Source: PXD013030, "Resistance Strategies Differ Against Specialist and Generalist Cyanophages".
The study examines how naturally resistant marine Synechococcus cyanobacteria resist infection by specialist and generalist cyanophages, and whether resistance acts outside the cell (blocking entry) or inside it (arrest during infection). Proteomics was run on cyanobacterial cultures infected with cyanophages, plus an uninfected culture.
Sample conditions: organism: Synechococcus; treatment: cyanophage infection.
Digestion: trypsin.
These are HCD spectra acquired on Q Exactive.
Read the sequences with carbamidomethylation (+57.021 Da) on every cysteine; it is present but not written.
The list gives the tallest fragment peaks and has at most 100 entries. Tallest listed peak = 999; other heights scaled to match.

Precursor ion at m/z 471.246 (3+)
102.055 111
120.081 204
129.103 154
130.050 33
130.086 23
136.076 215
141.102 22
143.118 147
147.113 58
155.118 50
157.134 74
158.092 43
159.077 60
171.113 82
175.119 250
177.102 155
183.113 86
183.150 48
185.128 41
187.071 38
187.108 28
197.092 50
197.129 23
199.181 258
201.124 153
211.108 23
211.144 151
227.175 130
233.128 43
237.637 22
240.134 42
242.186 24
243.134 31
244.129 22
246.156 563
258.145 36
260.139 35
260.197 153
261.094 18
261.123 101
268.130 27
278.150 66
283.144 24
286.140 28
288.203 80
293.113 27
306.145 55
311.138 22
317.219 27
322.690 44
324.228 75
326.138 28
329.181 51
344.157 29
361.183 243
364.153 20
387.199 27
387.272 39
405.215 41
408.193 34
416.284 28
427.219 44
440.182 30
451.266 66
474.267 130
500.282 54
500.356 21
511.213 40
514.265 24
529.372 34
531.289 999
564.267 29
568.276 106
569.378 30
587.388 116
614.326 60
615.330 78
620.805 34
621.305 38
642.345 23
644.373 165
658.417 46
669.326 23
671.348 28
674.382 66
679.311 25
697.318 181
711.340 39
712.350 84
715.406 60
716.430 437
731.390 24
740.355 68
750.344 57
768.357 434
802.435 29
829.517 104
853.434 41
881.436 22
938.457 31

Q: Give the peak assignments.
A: 531.289 y5, 246.156 y2, 768.357 b6, 175.119 y1, 361.183 y3, 136.076 immonium Y, 120.081 immonium F, 697.318 b5, 644.373 y6, 143.118 int(LG-CO), 474.267 y4, 102.055 immonium E, 568.276 b4, 171.113 int(LG), 157.134 int(AL-CO), 715.406 y7, 159.077 int(DA-CO), 750.344 b6-H2O, 322.690 y6 2+, 158.092 y1-NH3, 240.134 b2-H2O, 185.128 int(AL), 405.215 b3, 187.071 int(DA), 258.145 b2, 938.457 b8, 440.182 int(EFY), 344.157 y3-NH3, 286.140 int(GLD), 387.199 b3-H2O, 293.113 int(YE), 679.311 b5-H2O, 514.265 y5-NH3, 283.144 int(FY-CO), 669.326 a5, 311.138 int(FY), 237.637 y4 2+, 881.436 b7, 364.153 int(YEA)

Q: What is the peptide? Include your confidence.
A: KEFYEALGLDAR (0.99)